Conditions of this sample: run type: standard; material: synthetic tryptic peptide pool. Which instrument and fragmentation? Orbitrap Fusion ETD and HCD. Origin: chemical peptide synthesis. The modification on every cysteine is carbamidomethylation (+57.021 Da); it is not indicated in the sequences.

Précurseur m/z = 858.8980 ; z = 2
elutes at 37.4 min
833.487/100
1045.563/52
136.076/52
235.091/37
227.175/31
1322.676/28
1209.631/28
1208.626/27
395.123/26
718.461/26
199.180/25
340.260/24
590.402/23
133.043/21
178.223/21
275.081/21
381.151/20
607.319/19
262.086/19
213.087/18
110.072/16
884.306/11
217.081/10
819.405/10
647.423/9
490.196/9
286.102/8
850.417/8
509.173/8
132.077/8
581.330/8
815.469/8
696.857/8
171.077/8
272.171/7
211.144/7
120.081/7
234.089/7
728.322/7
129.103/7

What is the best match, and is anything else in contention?
* LLLLHGADPDYNCTD [99%]

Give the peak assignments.
110.072 (immonium H); 133.043 (immonium C(cam)); 136.076 (immonium Y); 199.180 (a2); 213.087 (int(DP)); 217.081 (y2-H2O); 227.175 (b2); 234.089 (int(CT-CO)); 235.091 (y2); 262.086 (int(CT)); 275.081 (int(NC)); 340.260 (b3); 381.151 (int(HGAD)); 395.123 (y3); 490.196 (int(PDYN)); 590.402 (b5); 647.423 (b6); 718.461 (b7); 815.469 (b8-H2O); 833.487 (b8); 884.306 (y7); 1045.563 (b10); 1208.626 (b11); 1209.631 (b11 M+1); 1322.676 (b12)

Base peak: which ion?
The ion b8 accounts for m/z 833.487: the first 8 residues (LLLLHGAD), charge 1+.